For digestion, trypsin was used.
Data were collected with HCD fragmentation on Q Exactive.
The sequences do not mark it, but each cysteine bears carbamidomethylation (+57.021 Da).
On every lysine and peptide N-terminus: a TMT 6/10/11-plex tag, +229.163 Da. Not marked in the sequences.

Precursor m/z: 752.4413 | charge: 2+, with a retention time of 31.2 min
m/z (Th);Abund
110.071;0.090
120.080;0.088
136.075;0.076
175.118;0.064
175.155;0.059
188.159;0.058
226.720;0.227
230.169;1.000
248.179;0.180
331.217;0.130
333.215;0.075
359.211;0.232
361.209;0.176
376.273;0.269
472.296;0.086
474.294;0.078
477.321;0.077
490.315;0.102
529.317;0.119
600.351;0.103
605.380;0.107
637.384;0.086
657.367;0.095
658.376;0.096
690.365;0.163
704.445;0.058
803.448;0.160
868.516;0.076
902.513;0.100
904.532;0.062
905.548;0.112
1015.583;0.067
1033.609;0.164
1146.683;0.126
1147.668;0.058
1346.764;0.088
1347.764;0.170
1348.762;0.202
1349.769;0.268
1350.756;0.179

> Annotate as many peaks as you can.
120.08  F immonium
230.17  cleaved tag
331.22  a1
359.21  b1
376.27  y1
472.30  b2
490.32  y2
529.32  b3
600.35  b4
637.38  y3
657.37  b5
904.53  y6

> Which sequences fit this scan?
ELGAGPLFNK [90%]

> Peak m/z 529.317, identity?
Ion b3 is the peak at m/z 529.317: the first 3 residues (ELG), charge 1+.

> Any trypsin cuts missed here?
None present.

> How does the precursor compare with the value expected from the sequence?
m/z (calc) = 752.4504; error = -12.1 ppm.